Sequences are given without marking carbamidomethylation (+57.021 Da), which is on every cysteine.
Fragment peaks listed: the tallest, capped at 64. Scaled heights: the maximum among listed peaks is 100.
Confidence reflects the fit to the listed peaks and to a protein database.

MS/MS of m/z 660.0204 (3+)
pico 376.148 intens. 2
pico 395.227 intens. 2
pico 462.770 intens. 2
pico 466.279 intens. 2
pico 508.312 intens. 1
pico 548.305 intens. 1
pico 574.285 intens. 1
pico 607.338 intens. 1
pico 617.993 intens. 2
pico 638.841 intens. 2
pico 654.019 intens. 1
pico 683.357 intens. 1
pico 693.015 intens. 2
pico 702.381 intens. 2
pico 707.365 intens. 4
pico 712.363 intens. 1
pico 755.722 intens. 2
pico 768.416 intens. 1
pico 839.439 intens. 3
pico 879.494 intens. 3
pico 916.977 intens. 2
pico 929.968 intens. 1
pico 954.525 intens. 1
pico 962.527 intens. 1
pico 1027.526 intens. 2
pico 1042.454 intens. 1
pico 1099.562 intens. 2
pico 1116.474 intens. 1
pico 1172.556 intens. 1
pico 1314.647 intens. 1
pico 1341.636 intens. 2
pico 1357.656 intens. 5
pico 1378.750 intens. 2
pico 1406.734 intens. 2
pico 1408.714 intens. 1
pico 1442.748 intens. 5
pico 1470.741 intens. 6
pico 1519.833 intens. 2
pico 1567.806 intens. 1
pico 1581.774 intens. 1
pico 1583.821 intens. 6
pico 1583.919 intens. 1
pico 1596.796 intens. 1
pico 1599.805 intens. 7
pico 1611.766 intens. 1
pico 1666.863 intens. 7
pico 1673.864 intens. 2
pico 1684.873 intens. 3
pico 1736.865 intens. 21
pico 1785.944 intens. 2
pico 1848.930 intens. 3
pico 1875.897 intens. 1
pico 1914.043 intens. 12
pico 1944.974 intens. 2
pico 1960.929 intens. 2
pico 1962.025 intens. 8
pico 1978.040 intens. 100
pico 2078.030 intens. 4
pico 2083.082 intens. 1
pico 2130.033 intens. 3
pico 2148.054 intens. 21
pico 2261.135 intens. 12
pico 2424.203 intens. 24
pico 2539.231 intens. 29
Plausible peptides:
- KLHWHHLM[+15.9949]SNGIITFK (0.99)
Monoisotopic mass: 1977.0407 Da
Error: -0.7 ppm
Share of listed intensity explained: 54%
Backbone bonds with an ion: 10 of 15
Source protein: Cullin-5 (Cul5, Q9D5V5)
Organism: Mus musculus
Peak labels: precursor (1978.040) | y14 (1736.865) | y13 (1599.805) | b14-18 (1666.863) | b12 (1470.741) | b13 (1583.821) | a12 (1442.748) | b11 (1357.656) | y12(2+) (707.365) | b6 (839.439) | b14 (1684.873) | y8 (879.494) | y11(2+) (638.841) | b5 (702.381) | b13-64 (1519.833) | y15-64 (1785.944) | y3 (395.227) | b12-64 (1406.734) | b8 (1099.562) | int(LHWH) (574.285) | y4 (508.312) | y9-64 (962.527) | precursor-18(3+) (654.019)

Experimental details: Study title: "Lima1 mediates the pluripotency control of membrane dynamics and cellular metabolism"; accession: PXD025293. The sample material stems from Mus musculus. Experimental condition: treatment: proximity-dependent biotinylation of Lima1 interactors; extract: anti-biotin antibody enrichment of biotinylated peptides. Protease for the digest: trypsin. Run on timsTOF Pro. These are deconvoluted peaks, so an ion of higher charge, the precursor included, can appear at its 1+ m/z.